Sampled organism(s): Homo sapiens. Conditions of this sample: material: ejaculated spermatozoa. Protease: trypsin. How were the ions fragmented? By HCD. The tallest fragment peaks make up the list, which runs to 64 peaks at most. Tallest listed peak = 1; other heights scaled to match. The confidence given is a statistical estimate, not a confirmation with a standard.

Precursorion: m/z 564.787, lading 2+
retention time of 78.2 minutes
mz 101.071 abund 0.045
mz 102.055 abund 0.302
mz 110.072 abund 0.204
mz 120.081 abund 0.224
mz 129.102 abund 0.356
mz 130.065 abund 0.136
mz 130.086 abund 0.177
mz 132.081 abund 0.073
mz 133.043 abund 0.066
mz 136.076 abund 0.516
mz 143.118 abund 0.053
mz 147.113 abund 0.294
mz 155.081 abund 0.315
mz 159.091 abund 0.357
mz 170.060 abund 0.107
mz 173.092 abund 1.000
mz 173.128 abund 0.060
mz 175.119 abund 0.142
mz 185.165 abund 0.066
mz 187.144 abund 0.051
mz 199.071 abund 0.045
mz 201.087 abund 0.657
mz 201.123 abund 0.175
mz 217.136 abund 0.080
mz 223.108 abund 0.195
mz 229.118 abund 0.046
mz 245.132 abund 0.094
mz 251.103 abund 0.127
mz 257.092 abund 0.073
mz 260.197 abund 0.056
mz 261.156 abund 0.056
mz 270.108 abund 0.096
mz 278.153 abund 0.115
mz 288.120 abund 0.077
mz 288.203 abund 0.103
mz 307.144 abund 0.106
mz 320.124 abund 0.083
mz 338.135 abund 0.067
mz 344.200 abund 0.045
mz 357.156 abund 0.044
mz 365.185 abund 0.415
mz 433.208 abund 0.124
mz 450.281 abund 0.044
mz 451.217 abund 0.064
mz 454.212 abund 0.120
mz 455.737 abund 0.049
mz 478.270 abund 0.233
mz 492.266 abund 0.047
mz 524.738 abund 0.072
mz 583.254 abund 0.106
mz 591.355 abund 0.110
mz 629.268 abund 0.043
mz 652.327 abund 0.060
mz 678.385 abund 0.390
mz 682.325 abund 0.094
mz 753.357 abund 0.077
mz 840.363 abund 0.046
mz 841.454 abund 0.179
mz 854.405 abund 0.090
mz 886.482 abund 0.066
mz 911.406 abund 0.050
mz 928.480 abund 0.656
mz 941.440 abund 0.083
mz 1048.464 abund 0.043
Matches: {"AESYSLISMK": 0.90}
PTMs: none
Chemical formula: C49H81N11O17S
Protein: A-kinase anchor protein 3 (AKAP3, O75969)
Position in protein: 401-410
Species: Homo sapiens
Order not fixed by the main ion series: A1-E2
Matched peaks: a2 at 173.092; b2 at 201.087; y8 at 928.480; imm. Y at 136.076; y3 at 365.185; y6 at 678.385; y1-H2O at 129.102; imm. E at 102.055; y1 at 147.113; y4 at 478.270; SY-CO internal at 223.108; y7 at 841.454; y1-NH3 at 130.086; SL internal at 201.123; SY internal at 251.103; y2 at 278.153; y5 at 591.355; b3-H2O at 270.108; SYS-H2O internal at 320.124; b3 at 288.120; SYS internal at 338.135; SYSL internal at 451.217; SL-CO internal at 173.128; y8-H2O²⁺ at 455.737